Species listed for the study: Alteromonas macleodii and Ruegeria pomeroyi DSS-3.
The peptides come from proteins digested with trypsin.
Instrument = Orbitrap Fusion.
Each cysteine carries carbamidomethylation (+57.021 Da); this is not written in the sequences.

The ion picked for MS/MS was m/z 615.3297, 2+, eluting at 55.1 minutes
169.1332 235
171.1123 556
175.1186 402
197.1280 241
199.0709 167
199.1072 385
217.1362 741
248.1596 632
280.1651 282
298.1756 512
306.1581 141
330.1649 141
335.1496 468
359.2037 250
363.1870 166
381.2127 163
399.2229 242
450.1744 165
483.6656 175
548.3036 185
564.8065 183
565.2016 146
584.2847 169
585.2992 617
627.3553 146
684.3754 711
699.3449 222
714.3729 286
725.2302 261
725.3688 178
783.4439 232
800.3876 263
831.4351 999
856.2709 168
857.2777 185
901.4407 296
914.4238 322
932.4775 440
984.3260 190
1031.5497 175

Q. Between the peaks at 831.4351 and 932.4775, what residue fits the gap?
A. Between the peaks lies a gap of 101.0424, matching threonine (T), for which the residue mass is 101.0477.

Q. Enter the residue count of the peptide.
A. Peptide length = 11 residues.

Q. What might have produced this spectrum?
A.
1. TPVTPWGKDTK (confidence 99%)

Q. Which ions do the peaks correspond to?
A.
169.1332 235 none
171.1123 556 a2
175.1186 402 none
197.1280 241 none
199.0709 167 none
199.1072 385 b2
217.1362 741 none
248.1596 632 y2
280.1651 282 b3-H2O
298.1756 512 b3
306.1581 141 none
330.1649 141 none
335.1496 468 none
359.2037 250 none
363.1870 166 y3
381.2127 163 b4-H2O
399.2229 242 b4
450.1744 165 none
483.6656 175 none
548.3036 185 y5
564.8065 183 y10^2
565.2016 146 none
584.2847 169 internal-PWGKD
585.2992 617 none
627.3553 146 none
684.3754 711 none
699.3449 222 none
714.3729 286 none
725.2302 261 none
725.3688 178 none
783.4439 232 none
800.3876 263 none
831.4351 999 y7
856.2709 168 none
857.2777 185 none
901.4407 296 none
914.4238 322 none
932.4775 440 y8
984.3260 190 none
1031.5497 175 y9
Another precursor seems to contribute: MIQMCDDCR/2 at m/z 614.73, with y1 175.12, y2 335.15, y3 450.17, y4 565.20, y5 725.23, y6 856.27, y7 984.33